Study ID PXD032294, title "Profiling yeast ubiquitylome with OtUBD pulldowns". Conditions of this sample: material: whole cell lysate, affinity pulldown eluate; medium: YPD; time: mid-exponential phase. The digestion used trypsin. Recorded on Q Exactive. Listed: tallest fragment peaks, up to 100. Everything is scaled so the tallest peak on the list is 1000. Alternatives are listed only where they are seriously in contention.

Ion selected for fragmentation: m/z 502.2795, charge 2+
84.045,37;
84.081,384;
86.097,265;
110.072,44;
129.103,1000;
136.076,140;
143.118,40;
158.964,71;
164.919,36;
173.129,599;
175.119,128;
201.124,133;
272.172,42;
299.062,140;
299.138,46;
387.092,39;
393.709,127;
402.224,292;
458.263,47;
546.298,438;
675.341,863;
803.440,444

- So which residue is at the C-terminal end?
  Residue: arginine (R).

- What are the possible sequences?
  SLKEGNTVR
Estimated confidence: near certain, 99%

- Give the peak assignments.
  84.045 → imm(E-H2O)
84.081 → imm(K-NH3)
86.097 → imm(L/I)
173.129 → a2
175.119 → y1
201.124 → b2
393.709 → y7-NH3^2+
402.224 → y7^2+
458.263 → b4
546.298 → y5
675.341 → y6
803.440 → y7

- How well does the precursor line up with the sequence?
  A theoretical m/z of 502.2802 puts the error at -1.4 ppm.

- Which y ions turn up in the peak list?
  y1, y5, y6 and y7.